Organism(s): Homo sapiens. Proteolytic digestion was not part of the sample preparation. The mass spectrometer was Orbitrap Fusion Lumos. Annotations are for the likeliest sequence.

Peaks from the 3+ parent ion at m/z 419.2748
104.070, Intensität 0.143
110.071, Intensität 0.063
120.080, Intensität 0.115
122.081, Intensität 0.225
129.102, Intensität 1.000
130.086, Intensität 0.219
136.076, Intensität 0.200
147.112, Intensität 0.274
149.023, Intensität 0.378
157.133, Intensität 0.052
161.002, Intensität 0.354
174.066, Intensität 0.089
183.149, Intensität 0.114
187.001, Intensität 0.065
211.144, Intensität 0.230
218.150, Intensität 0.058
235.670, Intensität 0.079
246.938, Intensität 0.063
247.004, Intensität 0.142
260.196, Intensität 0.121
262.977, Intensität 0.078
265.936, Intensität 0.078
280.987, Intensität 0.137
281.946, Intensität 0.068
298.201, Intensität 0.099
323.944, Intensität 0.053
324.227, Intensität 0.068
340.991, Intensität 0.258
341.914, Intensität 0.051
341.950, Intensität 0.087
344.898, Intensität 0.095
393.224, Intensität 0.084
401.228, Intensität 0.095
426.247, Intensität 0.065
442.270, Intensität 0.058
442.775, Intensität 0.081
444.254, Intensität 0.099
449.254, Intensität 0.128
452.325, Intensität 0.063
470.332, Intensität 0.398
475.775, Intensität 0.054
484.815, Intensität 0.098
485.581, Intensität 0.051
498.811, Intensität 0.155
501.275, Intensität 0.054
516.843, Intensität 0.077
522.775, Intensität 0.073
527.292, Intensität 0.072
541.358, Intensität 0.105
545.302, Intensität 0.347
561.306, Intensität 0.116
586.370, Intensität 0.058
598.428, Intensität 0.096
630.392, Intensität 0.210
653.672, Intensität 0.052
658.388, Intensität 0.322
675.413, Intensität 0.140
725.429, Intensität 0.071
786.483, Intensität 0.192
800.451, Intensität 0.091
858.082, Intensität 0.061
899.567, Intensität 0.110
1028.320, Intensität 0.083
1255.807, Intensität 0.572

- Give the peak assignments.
  147.112: y1
260.196: y2
470.332: y4
235.670: y4++
598.428: y5
444.254: b4
545.302: b5
658.388: b6
786.483: b7
442.270: b8++
498.811: b9++
129.102: y1-H2O
130.086: y1-NH3
452.325: y4-H2O
426.247: b4-H2O
527.292: b5-H2O
630.392: a6
1255.807: precursor
324.227: PLL internal

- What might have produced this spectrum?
  RSLSTLKPLLK
Est. probability: 0.99

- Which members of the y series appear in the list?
  y1, y2, y4 and y5.

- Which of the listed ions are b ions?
  b4, b5, b6, b7, b8 and b9.

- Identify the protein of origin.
  Pyridine nucleotide-disulfide oxidoreductase domain-containing protein 2 (PYROXD2, Q8N2H3), residues 197 to 207.

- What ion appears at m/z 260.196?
  You are looking at y2 at m/z 260.196, which corresponds to the last 2 residues (LK), charge 1+.